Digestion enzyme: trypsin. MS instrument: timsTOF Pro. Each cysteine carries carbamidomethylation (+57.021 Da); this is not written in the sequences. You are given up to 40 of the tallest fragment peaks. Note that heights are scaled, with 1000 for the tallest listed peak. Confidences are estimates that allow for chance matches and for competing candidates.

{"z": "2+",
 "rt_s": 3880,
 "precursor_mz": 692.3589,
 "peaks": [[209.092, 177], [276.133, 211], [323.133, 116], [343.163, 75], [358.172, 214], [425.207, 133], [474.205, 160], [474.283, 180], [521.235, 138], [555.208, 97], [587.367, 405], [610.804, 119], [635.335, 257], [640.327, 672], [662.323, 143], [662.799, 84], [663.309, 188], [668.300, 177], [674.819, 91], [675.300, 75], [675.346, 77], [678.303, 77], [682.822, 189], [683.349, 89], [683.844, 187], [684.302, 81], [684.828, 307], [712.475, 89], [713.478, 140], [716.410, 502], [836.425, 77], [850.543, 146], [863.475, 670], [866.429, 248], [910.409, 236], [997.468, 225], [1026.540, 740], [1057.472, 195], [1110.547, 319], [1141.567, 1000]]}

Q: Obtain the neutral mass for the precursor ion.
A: 1382.703 Da, where the mass equals 2 times (m/z − 1.00728).

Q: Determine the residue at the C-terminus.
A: Arginine, R.

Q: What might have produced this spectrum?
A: NKDYFELWIR, 0.99

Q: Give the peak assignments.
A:
474.28  y3
587.37  y4
716.41  y5
863.48  y6
1026.54  y7
1141.57  y8
635.34  y9^2
358.17  b3
521.24  b4
668.30  b5
683.35  p-H2O^2
683.84  p-NH3^2
555.21  internal DYFE

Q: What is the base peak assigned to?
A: m/z 1141.567 is labelled y8, which refers to the last 8 residues (DYFELWIR), charge 1+.

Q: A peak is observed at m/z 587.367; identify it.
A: mz=587.367; ion=y4; description=the last 4 residues (LWIR), charge 1+

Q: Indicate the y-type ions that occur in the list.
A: y3, y4, y5, y6, y7, y8 and y9.

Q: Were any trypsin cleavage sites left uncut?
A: Total missed: 1 (after K2).